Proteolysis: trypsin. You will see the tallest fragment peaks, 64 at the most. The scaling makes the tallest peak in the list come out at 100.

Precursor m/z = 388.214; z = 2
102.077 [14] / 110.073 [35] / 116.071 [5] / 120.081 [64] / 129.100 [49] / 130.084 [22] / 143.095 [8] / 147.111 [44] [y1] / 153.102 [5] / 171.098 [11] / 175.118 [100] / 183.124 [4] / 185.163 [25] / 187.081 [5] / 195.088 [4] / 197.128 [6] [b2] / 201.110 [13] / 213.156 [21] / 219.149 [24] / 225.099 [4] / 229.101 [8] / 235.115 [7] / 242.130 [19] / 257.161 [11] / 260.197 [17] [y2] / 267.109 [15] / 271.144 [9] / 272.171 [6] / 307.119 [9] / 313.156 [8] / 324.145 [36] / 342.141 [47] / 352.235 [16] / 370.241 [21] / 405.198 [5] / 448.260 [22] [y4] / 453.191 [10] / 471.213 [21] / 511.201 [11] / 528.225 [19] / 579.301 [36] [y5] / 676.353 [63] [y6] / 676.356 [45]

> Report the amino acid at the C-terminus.
Lysine (K)

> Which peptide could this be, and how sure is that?
VPMMGIK - 0.98

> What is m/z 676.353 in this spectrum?
m/z 676.353 is labelled y6, which refers to the last 6 residues (PMMGIK), charge 1+.

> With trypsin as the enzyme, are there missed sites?
None.

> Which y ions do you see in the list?
y1, y2, y4, y5 and y6.